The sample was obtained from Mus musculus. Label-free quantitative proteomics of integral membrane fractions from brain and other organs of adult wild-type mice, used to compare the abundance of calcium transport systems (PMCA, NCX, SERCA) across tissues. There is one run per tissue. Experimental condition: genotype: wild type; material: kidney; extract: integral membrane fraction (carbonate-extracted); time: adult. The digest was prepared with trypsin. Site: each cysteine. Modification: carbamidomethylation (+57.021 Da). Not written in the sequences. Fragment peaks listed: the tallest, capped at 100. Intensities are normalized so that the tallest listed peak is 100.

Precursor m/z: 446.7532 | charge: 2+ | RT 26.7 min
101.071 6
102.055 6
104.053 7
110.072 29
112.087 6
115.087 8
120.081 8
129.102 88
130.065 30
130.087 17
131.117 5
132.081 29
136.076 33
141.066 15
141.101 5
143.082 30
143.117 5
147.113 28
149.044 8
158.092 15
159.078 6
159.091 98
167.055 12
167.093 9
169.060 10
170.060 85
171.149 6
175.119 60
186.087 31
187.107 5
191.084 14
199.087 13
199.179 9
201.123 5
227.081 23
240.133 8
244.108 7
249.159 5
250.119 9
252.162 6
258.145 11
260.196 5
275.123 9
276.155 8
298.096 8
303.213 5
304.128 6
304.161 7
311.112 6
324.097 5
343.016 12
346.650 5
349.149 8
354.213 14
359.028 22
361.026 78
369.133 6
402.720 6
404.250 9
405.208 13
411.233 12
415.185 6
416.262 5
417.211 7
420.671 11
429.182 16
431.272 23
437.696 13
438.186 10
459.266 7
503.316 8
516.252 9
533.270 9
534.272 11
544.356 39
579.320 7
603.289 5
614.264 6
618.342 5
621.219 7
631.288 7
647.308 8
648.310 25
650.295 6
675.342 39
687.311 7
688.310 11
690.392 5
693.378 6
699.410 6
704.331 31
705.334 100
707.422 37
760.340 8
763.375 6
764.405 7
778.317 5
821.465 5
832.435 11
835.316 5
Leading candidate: ANYLQRK (high)
Modified residues: none
Elemental formula: C39H65N13O11
Mass error: -0.9 ppm
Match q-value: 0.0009
Source protein: Long-chain fatty acid transport protein 2 (Slc27a2, O35488)
Organism: Mus musculus
Measured neutral mass: 891.492 Da
Ions assigned: {"101.071": "imm Q", "112.087": "imm R-NH3", "129.102": "y1-H2O", "130.087": "y1-NH3", "136.076": "imm Y", "147.113": "y1", "158.092": "a2", "169.060": "b2-NH3", "186.087": "b2", "303.213": "y2", "349.149": "b3", "354.213": "y5++", "402.720": "y6-NH3++", "411.233": "y6++", "431.272": "y3", "544.356": "y4", "690.392": "y5-NH3", "707.422": "y5", "821.465": "y6"}
Looks chimeric with: WGNQTER [z=2] - y1 175.119, b2 244.108, y2 304.161, y3 405.208, y4 533.270, y5 647.308, y6 704.331